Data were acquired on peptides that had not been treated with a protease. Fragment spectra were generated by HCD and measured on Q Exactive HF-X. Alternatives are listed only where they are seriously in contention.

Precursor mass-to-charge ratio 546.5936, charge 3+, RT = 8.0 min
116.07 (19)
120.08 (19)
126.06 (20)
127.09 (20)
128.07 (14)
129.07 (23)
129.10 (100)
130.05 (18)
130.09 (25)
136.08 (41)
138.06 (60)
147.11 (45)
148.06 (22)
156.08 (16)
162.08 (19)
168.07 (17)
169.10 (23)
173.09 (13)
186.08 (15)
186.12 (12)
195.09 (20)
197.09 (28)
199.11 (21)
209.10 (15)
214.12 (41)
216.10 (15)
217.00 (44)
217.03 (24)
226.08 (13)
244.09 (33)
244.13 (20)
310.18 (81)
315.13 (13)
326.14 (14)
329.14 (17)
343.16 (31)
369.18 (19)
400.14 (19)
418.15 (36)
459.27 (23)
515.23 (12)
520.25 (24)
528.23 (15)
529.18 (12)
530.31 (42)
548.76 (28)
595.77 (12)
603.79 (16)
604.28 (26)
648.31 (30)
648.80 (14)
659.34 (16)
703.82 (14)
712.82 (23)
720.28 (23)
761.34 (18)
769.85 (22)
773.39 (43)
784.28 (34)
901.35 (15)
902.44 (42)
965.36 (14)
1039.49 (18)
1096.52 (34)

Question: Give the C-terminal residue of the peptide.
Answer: Valine (V).

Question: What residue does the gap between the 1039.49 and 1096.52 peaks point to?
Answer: The gap is 57.03, which matches glycine (G), residue mass 57.02.

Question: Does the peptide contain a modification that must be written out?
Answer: No reportable modification.

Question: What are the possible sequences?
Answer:
1) VNEAQGHENEAGRQV - 99%

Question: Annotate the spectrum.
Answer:
- 186.12: a2
- 197.09: b2-NH3
- 214.12: b2
- 315.13: internal NEA
- 326.14: b3-NH3
- 343.16: b3
- 459.27: y4
- 520.25: y9 2+
- 530.31: y5
- 548.76: y10 2+
- 603.79: y11-H2O 2+
- 604.28: y11-NH3 2+
- 648.31: y12 2+
- 659.34: y6
- 703.82: y13-H2O 2+
- 712.82: y13 2+
- 761.34: y14-NH3 2+
- 769.85: y14 2+
- 773.39: y7
- 902.44: y8
- 1039.49: y9
- 1096.52: y10

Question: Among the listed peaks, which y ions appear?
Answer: y4, y5, y6, y7, y8, y9, y10, y12, y13 and y14.

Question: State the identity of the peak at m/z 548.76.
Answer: m/z 548.76 = y10 2+; the last 10 residues (GHENEAGRQV), charge 2+.

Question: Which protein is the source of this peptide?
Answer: Uncharacterized protein (HERILL_LOCUS144, A0A7R8U9Q1), residues 34 to 48.

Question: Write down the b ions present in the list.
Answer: b2 and b3.